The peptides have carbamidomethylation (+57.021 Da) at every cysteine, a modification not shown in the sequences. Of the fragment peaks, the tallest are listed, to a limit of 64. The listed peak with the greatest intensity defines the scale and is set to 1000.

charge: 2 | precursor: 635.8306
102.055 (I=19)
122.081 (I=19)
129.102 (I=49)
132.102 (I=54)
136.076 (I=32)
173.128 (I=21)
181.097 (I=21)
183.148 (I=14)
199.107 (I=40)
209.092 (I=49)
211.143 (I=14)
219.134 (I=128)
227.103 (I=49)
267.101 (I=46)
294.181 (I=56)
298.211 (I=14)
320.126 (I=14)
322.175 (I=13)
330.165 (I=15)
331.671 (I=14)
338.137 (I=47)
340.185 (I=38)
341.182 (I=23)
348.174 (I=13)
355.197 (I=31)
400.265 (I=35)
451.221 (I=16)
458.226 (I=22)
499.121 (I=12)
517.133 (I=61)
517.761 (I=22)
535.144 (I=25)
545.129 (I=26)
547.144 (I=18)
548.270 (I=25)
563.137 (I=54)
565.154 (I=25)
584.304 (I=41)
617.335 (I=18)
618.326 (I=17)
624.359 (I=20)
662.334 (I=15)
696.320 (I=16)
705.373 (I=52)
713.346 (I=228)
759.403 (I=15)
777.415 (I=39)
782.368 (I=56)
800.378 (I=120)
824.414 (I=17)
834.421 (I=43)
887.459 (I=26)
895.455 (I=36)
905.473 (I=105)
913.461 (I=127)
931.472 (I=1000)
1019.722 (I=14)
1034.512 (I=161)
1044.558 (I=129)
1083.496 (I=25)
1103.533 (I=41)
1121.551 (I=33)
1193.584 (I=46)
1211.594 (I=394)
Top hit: EPLPEKTQESL
Reliability: 99%
Close rivals: none in contention
Chemical formula: C55H91N13O21; Matched intensity: 62%; Backbone bonds with an ion: 7 of 10; Taxon: Homo sapiens; Order not shown by the fragments: E1-P2, K6-Q8
Fragment matches: 931.472: y8; 713.346: internal-PEKTQE; 1034.512: b9-H2O; 1044.558: y9; 219.134: y2; 913.461: y8-H2O; 905.473: b8-H2O; 132.102: y1; 705.373: y6; 227.103: b2; 209.092: b2-H2O; 834.421: y7; 584.304: internal-PEKTQ; 199.107: a2; 777.415: b7-H2O; 340.185: b3; 1121.551: b10-H2O; 355.197: internal-PEK; 548.270: b5-H2O; 458.226: y4-H2O; 517.761: b9-H2O 2+; 102.055: a1; 330.165: y3-H2O; 183.148: internal-PL-CO; 211.143: internal-PL; 322.175: b3-H2O; 348.174: y3

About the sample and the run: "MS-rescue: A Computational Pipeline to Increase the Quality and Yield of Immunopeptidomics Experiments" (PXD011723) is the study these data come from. The origin of the sample is Homo sapiens. Experimental condition: strain: Jurkat; material: cells; health: T-cell acute lymphoblastic leukemia; treatment: lysis with Triton X-100; dose: 0.113% (w/v); detergent concentration: high relative to critical micelle concentration; extract: HLA class I immunoprecipitation (W6/32); fraction: pooled odd fractions. A protease was not used on the sample before the peptides were measured. Data were collected on Orbitrap Fusion Lumos.